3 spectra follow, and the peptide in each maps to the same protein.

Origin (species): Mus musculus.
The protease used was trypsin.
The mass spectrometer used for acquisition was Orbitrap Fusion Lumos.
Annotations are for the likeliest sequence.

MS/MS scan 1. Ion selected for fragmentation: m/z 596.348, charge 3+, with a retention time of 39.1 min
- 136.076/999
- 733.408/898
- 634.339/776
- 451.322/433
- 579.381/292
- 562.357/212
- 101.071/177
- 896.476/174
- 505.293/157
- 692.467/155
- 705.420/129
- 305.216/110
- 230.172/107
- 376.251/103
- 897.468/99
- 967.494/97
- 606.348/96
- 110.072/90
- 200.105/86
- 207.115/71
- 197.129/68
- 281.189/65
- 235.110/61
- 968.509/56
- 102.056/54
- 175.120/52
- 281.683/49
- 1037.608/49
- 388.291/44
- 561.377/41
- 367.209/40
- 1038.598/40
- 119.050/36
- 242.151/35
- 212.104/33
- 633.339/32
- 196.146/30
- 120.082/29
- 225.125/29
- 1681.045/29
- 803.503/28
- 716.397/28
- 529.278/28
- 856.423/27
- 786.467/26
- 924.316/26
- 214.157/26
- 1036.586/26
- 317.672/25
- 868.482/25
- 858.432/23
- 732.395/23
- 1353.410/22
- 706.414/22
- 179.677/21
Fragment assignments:
101.071	Imm-Q
102.056	Imm-E
136.076	Imm-Y
200.105	internal AQ
207.115	internal YA-CO
214.157	internal QL-CO
235.110	internal YA
242.151	internal QL
281.683	y2-NH3++
305.216	cleaved tag
376.251	b1
451.322	y1
505.293	b2
562.357	y2-NH3
579.381	y2
606.348	a3
634.339	b3
692.467	y3
733.408	b4
803.503	y4-NH3
868.482	a5
896.476	b5
1037.608	y6-NH3
Best candidate: [TMTpro]-AEEVYAQLQK[TMTpro]
Estimated probability: 99%
Runners-up: n/a

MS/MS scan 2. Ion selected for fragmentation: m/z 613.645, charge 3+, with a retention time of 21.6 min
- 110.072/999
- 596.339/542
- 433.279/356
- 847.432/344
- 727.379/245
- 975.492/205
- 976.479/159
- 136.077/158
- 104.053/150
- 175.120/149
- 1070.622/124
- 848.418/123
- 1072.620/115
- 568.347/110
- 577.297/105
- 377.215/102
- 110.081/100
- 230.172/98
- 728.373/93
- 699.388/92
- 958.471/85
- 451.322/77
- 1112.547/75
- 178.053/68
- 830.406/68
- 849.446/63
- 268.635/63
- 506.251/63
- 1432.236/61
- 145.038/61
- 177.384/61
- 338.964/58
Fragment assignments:
104.053	Imm-M
110.072	Imm-H
136.077	Imm-Y
175.120	y1
377.215	y3
433.279	b1
568.347	a2
577.297	y5
596.339	b2
699.388	a3
727.379	b3
830.406	y8-NH3
847.432	y8
958.471	y9-NH3
975.492	y9
1112.547	y10
Best candidate: [TMTpro]-QYMHQGNVAETTR
Estimated probability: 99%
Runners-up: n/a

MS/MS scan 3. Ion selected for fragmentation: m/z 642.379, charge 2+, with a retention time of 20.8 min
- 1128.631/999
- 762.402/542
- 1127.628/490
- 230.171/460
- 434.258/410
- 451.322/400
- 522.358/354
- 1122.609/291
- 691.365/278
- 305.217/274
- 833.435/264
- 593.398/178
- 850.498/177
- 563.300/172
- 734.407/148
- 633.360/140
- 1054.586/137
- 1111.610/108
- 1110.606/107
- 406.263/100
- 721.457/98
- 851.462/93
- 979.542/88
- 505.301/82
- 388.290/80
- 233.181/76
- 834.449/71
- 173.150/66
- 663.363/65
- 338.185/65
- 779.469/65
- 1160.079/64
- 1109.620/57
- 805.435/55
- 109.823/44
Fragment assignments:
305.217	cleaved tag
406.263	a1
434.258	b1
451.322	y1
505.301	b2
522.358	y2
593.398	y3
663.363	a4
691.365	b4
734.407	a5
762.402	b5
779.469	y5
833.435	b6
850.498	y6
Best candidate: [TMTpro]-EAGEAAK[TMTpro]
Estimated probability: 98%
Runners-up: n/a

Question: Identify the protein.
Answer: Coiled-coil and C2 domain-containing protein 1B (Cc2d1b, Q8BRN9).

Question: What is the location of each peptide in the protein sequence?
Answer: EAGEAAK (185-191), AEEVYAQLQK (606-615), QYMHQGNVAETTR (630-642).

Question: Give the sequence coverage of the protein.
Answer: Of the 848 residues in the protein, the peptides cover 30, or 4%.